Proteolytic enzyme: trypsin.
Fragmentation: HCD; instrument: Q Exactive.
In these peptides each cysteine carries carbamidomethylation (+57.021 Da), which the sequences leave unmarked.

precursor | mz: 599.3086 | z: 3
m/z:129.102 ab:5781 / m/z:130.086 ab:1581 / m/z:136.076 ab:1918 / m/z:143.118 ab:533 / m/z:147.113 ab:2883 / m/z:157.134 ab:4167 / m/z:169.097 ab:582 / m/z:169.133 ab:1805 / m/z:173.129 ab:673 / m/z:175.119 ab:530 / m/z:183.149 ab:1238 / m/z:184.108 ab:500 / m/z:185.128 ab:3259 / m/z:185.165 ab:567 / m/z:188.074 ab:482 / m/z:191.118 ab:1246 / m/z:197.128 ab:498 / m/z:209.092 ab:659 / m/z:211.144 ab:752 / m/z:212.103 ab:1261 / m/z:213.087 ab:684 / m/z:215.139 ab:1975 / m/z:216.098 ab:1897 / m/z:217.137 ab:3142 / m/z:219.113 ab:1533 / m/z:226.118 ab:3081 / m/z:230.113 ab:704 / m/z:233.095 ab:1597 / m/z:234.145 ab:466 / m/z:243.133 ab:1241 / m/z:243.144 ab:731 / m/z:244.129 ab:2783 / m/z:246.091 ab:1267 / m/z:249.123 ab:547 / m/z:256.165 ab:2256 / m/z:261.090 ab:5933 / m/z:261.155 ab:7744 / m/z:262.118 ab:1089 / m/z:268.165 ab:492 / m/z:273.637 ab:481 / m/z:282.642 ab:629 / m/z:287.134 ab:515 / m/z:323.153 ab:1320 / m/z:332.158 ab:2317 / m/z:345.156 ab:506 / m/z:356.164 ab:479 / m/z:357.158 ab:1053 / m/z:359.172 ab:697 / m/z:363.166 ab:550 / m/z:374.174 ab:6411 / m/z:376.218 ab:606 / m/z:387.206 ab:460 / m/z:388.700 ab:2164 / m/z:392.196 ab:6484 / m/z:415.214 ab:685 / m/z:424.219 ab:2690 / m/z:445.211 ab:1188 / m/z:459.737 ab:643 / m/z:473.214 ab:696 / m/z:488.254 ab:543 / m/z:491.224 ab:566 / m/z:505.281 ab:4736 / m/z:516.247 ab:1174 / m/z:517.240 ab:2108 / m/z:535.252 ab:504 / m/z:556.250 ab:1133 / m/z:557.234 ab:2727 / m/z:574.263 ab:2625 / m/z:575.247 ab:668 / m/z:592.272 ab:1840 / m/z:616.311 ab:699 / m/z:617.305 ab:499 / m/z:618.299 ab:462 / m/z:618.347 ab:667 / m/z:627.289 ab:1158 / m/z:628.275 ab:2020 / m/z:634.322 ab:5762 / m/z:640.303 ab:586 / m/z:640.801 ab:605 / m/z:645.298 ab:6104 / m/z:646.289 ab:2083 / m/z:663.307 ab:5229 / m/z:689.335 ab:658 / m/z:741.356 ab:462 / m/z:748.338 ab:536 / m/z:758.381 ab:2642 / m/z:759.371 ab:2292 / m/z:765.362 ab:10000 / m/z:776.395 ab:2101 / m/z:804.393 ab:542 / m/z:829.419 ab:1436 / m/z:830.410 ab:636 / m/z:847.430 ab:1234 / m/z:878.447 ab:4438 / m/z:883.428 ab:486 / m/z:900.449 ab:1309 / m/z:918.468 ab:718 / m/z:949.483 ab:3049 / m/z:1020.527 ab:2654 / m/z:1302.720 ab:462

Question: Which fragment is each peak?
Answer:
147.113	y1 +K
261.155	y2 +N
392.196	y3 +M
505.281	y4 +L
634.322	y5 +E
765.362	y6 +M
878.447	y7 +I
949.483	y8 +A
1020.527	y9 +A
230.113	b2 +QT
491.224	b4 +FN
592.272	b5 +T
663.307	b6 +A
776.395	b7 +I
847.430	b8 +A
918.468	b9 +A
129.102	y1-H2O
130.086	y1-NH3
243.144	y2-H2O
244.129	y2-NH3
488.254	y4-NH3
616.311	y5-H2O
748.338	y6-NH3
212.103	b2-H2O
213.087	b2-NH3
359.172	b3-H2O
473.214	b4-H2O
574.263	b5-H2O
575.247	b5-NH3
645.298	b6-H2O
646.289	b6-NH3
758.381	b7-H2O
759.371	b7-NH3
829.419	b8-H2O
830.410	b8-NH3
900.449	b9-H2O
157.134	int(AI-CO)
185.128	int(AI)
215.139	int(EL-CO)
216.098	int(NT)
233.095	int(ME-CO)
243.133	int(EL)
246.091	int(MN)
249.123	int(TF)
256.165	int(AIA)
261.090	int(ME)
262.118	int(FN)
287.134	int(NTA)
345.156	int(TFN-H2O)
356.164	int(IME-H2O)
363.166	int(TFN)
374.174	int(IME)
387.206	int(AAIM)
445.211	int(AIME)

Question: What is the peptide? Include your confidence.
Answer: QTFNTAIAAIMELMNK 0.99

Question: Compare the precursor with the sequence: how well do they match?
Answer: The m/z calculates to 599.3076, so the error is +1.7 ppm.

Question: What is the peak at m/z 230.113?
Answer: Peak m/z 230.113 -> b2: the first 2 residues (QT), charge 1+.

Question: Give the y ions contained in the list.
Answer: y1, y2, y3, y4, y5, y6, y7, y8 and y9.